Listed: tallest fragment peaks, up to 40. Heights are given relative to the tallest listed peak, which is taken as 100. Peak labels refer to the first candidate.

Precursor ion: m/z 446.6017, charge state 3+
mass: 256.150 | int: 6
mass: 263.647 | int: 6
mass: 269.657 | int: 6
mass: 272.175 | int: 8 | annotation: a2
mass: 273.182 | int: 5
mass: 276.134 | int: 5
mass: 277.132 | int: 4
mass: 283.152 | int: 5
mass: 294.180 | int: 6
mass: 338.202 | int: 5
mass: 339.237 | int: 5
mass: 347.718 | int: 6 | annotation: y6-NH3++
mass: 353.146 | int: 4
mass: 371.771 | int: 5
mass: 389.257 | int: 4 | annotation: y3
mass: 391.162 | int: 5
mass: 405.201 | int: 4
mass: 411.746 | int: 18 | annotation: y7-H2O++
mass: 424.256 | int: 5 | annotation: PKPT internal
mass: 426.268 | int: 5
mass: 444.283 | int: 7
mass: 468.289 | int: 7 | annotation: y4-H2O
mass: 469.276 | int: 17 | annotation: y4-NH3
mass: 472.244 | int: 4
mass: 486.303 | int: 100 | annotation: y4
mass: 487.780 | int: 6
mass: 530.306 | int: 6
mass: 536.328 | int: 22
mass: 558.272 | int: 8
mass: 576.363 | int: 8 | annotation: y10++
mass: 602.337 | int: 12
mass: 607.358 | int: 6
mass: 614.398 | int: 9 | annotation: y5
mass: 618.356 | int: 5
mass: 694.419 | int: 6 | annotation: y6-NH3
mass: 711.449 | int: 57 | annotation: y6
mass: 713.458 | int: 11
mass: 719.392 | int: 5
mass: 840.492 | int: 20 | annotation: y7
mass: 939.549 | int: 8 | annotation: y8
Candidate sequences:
1. WLVVEPKPTLR (confidence 0.99)
Formula: C64H104N16O15
Mass error: -2.6 ppm
Share of listed intensity explained: 62%
Bond coverage: 7 of 10
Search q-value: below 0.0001
Protein: histidine kinase (CCNA_01239, A0A0H3C621)
Observed mass: 1336.783 Da
Residues the ladder does not order: L2-V3, T9-R11

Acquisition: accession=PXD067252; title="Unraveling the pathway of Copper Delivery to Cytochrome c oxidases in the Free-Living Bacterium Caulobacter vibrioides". The sample was obtained from Caulobacter vibrioides NA1000. Recorded for this sample: strain: NA1000; material: whole cells. The enzyme used for digestion was trypsin. Measured on timsTOF Pro.